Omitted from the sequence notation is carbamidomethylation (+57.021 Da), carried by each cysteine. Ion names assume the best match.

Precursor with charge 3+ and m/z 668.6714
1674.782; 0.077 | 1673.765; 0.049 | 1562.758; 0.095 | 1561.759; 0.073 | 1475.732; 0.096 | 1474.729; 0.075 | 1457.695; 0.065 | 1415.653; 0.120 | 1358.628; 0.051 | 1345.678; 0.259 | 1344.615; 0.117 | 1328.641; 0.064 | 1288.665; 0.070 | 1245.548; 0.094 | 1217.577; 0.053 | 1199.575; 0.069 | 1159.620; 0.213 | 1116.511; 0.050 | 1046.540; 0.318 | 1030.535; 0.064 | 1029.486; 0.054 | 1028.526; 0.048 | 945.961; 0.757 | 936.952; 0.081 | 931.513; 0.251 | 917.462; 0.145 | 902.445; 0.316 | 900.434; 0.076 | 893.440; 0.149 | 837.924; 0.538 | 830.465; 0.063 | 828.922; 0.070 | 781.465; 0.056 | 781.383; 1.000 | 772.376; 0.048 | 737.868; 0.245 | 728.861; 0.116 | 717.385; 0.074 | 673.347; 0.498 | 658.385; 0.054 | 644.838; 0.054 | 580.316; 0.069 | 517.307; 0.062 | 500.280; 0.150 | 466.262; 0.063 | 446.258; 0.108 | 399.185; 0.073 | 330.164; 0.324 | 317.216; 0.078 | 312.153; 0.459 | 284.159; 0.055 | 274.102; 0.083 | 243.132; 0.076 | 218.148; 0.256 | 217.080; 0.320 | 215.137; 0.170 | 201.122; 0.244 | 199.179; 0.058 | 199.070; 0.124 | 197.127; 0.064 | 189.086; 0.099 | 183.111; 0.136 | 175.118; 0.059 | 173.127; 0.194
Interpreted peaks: a_2 = 173.127, b_2-H2O = 183.111, SE-CO internal = 189.086, TL-H2O internal = 197.127, SE-H2O internal = 199.070, b_2 = 201.122, TL internal = 215.137, SE internal = 217.080, y_2 = 218.148, EL internal = 243.132, SEG internal = 274.102, b_3-H2O = 312.153, y_3 = 317.216, b_3 = 330.164, y_4 = 446.258, y_8^2+ = 466.262, y_10^2+ = 580.316, y_11^2+ = 644.838, y_12^2+ = 673.347, y_6 = 717.385, y_13-H2O^2+ = 728.861, y_13^2+ = 737.868, y_14-H2O^2+ = 772.376, y_14^2+ = 781.383, y_15-H2O^2+ = 828.922, y_7 = 830.465, y_15^2+ = 837.924, y_16-H2O^2+ = 893.440, y_16^2+ = 902.445, y_8 = 931.513, y_17-H2O^2+ = 936.952, y_17^2+ = 945.961, y_9-H2O = 1028.526, y_9 = 1046.540, y_10 = 1159.620, y_11 = 1288.665, y_12 = 1345.678, y_13-NH3 = 1457.695, y_13 = 1474.729, y_13 M+1 = 1475.732, y_14 = 1561.759, y_14 M+1 = 1562.758
Shortlist:
  ISELSEGQ[Deamidated]IDTLRDEVAK, very strong
Calculated mass: 2003.0059 Da; Precursor mass error: -6.7 ppm; Intensity explained: 84%; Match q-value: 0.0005; Order taken from the database: R13-D14, A17-K18

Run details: Digestion: trypsin. Instrument: Orbitrap Fusion Lumos; fragmentation: HCD.